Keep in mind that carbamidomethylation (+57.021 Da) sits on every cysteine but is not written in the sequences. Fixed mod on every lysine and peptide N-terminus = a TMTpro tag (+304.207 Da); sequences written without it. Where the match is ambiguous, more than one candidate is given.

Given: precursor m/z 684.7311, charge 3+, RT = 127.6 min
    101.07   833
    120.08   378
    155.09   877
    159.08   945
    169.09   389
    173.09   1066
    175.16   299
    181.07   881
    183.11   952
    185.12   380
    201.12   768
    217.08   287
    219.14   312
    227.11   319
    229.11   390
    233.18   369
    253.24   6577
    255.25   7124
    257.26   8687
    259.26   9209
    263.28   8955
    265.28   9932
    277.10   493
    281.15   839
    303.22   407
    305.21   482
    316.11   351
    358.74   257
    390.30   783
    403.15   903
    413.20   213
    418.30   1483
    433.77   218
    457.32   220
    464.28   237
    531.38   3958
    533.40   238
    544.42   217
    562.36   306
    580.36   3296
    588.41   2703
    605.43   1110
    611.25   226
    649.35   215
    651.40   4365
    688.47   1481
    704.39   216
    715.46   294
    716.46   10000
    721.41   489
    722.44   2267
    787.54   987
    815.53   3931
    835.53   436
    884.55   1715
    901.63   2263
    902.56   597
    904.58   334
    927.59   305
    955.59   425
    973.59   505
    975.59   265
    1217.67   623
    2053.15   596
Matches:
1. LLGQVSAEDLAAEK [very strong, 99%]
PTMs: only the fixed ones
Formula: C78[13C]14H156N18[15N]4O29
Theoretical neutral mass: 2051.1760 Da
Error: -2.2 ppm
Protein: Biliverdin reductase A (Blvra, A0A8C2QCP6)
Residues whose order the peaks leave open: E8-D9, E13-K14
Assignments: tag ion at 305.21, a_1+ at 390.30, b_1+ at 418.30, b_2+ at 531.38, y_2-H2O+ at 562.36, y_2+ at 580.36, b_3+ at 588.41, y_3+ at 651.40, a_4+ at 688.47, b_4+ at 716.46, y_4+ at 722.44, a_5+ at 787.54, b_5+ at 815.53, y_5+ at 835.53, b_6-H2O+ at 884.55, b_6+ at 902.56, b_7-H2O+ at 955.59, b_7+ at 973.59, b_9+ at 1217.67

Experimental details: The biological source of the sample is Cricetulus griseus. Recorded for this sample: run type: fraction series; strain: CHO-K1 GS; material: cells; extract: tryptic peptides, high pH reversed-phase fraction; fraction: fraction 2. Protease: trypsin. The experiment used timsTOF Pro as its mass spectrometer.